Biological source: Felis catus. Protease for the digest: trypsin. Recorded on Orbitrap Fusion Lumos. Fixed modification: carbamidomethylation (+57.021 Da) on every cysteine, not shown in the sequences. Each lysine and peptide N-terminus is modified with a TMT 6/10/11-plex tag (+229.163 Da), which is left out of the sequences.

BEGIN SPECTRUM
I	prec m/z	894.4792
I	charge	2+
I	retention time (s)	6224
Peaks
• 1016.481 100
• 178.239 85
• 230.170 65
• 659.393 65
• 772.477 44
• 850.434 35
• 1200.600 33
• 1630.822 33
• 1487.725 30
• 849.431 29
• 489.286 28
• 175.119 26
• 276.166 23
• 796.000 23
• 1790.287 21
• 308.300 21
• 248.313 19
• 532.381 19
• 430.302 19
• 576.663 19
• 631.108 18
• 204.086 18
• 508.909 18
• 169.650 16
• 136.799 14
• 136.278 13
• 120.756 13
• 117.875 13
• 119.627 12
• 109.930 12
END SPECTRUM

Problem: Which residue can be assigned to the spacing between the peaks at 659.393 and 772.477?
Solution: Between the peaks lies a gap of 113.084, matching leucine or isoleucine (L/I), for which the residue mass is 113.084.

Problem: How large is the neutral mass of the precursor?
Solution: The expression (m/z − 1.00728) × 2 evaluates to 1786.944 Da.

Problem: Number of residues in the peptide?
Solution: The peptide has 15 residues.

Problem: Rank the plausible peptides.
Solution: ATSVALPGWSPSETR
Conf.: confident

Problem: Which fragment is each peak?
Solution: y1+ = 175.119 | intact tag = 230.170 | y2+ = 276.166 | b3+ = 489.286 | b5+ = 659.393 | b6+ = 772.477 | y9+ = 1016.481 | y11+ = 1200.600